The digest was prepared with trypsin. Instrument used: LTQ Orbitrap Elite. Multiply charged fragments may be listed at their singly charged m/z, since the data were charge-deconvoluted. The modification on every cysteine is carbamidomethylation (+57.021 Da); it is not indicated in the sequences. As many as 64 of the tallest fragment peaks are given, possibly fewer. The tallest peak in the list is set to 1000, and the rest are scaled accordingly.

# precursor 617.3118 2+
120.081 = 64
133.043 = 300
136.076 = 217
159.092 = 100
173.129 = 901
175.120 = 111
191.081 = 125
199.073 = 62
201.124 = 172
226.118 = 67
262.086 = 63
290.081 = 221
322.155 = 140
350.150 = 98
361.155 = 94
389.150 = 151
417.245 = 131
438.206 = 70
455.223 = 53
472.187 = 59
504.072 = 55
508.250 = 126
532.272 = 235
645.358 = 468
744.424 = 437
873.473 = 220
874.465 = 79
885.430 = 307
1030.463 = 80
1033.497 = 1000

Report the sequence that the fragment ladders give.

Precursor m/z = 617.3118, charge = 2+, neutral mass = 1232.609 Da.

With water plus a proton (19.018) as the starting point, the y ladder from the C-terminus reads:
y1 175.120: +156.102 = R
y3 417.245: +242.125 = a gap, perhaps E + L/I, or K + N
y4 532.272: +115.027 = D
y5 645.358: +113.086 = L/I
y6 744.424: +99.066 = V
y7 873.473: +129.049 = E
y8 1033.497: +160.024 = C(+57.02)
Remainder from the last y ion to MH+: 200.12 = a gap, perhaps L/I + S, or T + V

b-ion series, N-terminus onward, starting at 1.007 (a proton):
b2 201.124: +200.117 = a gap, perhaps L/I + S, or T + V
b3 361.155: +160.031 = C(+57.02)

Partial sequence: (200.117 Da)CEVLD(242.125 Da)R. Each L may be isoleucine.

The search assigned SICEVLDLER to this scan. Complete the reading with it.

The gap of 200.117 is SI, calculated 200.116.
The gap of 242.125 is LE, calculated 242.127.
Whole peptide: calculated 1232.607 Da, measured 1232.609.

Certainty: 99%
Fragment assignments: 133.04 -> imm(C(cam)) | 173.13 -> a2 | 175.12 -> y1 | 201.12 -> b2 | 262.09 -> CE-CO internal | 290.08 -> CE internal | 361.16 -> b3 | 389.15 -> CEV internal | 417.25 -> y3 | 472.19 -> b4-H2O | 508.25 -> y8-H2O²⁺ | 532.27 -> y4 | 645.36 -> y5 | 744.42 -> y6 | 873.47 -> y7 | 1033.50 -> y8